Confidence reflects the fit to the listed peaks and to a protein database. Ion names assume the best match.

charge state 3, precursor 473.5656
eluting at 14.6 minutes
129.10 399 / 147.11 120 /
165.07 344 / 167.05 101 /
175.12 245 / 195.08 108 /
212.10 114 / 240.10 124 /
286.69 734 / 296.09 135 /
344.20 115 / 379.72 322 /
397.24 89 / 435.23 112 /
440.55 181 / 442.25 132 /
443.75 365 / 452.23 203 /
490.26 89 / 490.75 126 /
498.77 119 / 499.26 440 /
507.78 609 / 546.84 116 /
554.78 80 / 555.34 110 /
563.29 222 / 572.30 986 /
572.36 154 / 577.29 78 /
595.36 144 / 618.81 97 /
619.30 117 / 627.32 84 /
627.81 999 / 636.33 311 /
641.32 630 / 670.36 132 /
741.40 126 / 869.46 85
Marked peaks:
ion	m/z
y1	175.12
b2-CH4SO	212.10
y4++	286.69
y5++	344.20
y6++	379.72
y7-NH3++	435.23
y3-NH3	442.25
y7++	443.75
prec-CH4SO+++	452.23
y8-H2O++	498.77
y8-NH3++	499.26
y8++	507.78
y4-NH3	555.34
y9-H2O++	563.29
y9++	572.30
y4	572.36
y10-H2O++	627.32
y10-NH3++	627.81
y10++	636.33
y5-NH3	670.36
y6-NH3	741.40
y7-NH3	869.46
Potential peptides: {"M[Oxidation]QEQQADLQRR": 0.99}
Modifications: oxidation on M1 | Theoretical neutral mass: 1417.6732 Da | Precursor mass error: +1.2 ppm | Bond coverage: 8 of 10 | Protein match: Dynactin subunit 1 (DCTN1, Q14203) | Taxon: Homo sapiens

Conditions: Source organism: Homo sapiens. The sample: clinical group: histologically normal; time: fetal; material: gut; extract: basic reversed-phase peptide fractionation; method: basic reversed-phase fractionation, LTQ Orbitrap Elite; fraction: 09. Peptides were produced with trypsin as the protease. Fragmented by HCD.